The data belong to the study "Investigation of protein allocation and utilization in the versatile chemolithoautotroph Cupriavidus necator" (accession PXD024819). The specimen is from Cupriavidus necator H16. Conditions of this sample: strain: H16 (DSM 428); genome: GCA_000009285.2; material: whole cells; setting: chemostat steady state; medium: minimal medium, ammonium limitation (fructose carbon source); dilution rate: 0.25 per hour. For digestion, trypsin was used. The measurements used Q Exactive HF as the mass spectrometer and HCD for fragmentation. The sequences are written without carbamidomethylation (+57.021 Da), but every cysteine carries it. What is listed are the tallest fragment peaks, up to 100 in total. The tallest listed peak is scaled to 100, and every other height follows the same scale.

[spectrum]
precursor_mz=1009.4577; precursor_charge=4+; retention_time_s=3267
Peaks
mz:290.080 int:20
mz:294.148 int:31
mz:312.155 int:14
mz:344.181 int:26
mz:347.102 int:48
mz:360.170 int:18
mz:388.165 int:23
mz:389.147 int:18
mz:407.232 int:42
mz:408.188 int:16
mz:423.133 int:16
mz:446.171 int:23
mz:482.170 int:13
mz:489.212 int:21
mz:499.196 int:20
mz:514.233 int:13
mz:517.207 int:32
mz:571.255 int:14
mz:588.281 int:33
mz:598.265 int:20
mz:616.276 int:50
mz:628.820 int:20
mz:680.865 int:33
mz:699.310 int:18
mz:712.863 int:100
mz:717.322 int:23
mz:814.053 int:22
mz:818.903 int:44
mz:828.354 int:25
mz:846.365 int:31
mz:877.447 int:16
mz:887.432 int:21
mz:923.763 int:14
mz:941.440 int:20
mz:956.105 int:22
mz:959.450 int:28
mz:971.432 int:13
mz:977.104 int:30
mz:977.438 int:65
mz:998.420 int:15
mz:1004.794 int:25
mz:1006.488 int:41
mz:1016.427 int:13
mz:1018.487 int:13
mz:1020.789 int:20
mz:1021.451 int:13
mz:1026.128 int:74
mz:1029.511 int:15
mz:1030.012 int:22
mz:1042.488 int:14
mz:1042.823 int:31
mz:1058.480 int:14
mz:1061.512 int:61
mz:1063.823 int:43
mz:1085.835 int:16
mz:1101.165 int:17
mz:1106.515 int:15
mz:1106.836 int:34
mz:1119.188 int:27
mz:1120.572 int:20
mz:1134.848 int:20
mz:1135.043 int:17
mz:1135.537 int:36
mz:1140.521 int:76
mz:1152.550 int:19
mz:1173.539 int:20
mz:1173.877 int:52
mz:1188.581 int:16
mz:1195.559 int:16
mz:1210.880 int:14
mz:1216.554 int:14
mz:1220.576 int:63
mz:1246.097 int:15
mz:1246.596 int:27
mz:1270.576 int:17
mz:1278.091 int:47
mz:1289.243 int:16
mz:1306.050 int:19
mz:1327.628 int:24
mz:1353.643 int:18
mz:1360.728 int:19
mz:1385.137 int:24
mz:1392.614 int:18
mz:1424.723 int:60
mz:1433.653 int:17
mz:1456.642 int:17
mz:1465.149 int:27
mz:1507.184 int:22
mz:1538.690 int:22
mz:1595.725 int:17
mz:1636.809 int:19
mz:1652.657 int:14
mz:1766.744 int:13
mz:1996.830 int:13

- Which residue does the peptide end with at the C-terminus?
  K (lysine).

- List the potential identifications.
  {"GLGCEVTELFCDVDGNFPNHHPDPAHIENLQDLM[+15.9949]K": "99%"}

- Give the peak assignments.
  290.080 (int CE) | 294.148 (y2) | 344.181 (int TEL) | 347.102 (int GCE) | 360.170 (a4) | 388.165 (b4) | 389.147 (int CEV) | 407.232 (y3) | 423.133 (int FCD) | 446.171 (int GCEV) | 489.212 (a5) | 499.196 (b5-H2O) | 517.207 (b5) | 588.281 (a6) | 598.265 (b6-H2O) | 616.276 (b6) | 628.820 (y10^2) | 680.865 (y12-CH4SO^2) | 699.310 (b7-H2O) | 712.863 (y12^2) | 717.322 (b7) | 814.053 (y21^3) | 818.903 (y14^2) | 828.354 (b8-H2O) | 846.365 (b8) | 877.447 (y7) | 887.432 (y15^2) | 923.763 (y24^3) | 941.440 (b9-H2O) | 959.450 (b9) | 977.104 (y25^3) | 977.438 (y25^3 isotope) | 1006.488 (y8) | 1026.128 (y26^3) | 1029.511 (y18-CH4SO^2) | 1030.012 (y18-CH4SO^2 isotope) | 1061.512 (y18^2) | 1063.823 (y27^3) | 1106.515 (b10) | 1106.836 (y28^3) | 1135.043 (y19^2) | 1135.537 (y19^2 isotope) | 1140.521 (y29^3) | 1173.539 (y30^3) | 1173.877 (y30^3 isotope) | 1188.581 (y21-CH4SO^2) | 1216.554 (y31^3) | 1220.576 (y21^2) | 1246.097 (y22-CH4SO^2) | 1246.596 (y22-CH4SO^2 isotope) | 1278.091 (y22^2) | 1306.050 (b23^2) | 1327.628 (y23^2) | 1360.728 (y12-CH4SO) | 1385.137 (y24^2) | 1424.723 (y12) | 1456.642 (y25-NH3^2) | 1465.149 (y25^2) | 1538.690 (y26^2) | 1636.809 (y14) | 1766.744 (b16)

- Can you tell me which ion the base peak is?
  m/z 712.863 is assigned as y12^2, that is, the last 12 residues (PAHIENLQDLMK), charge 2+.

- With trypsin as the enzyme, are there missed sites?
  None.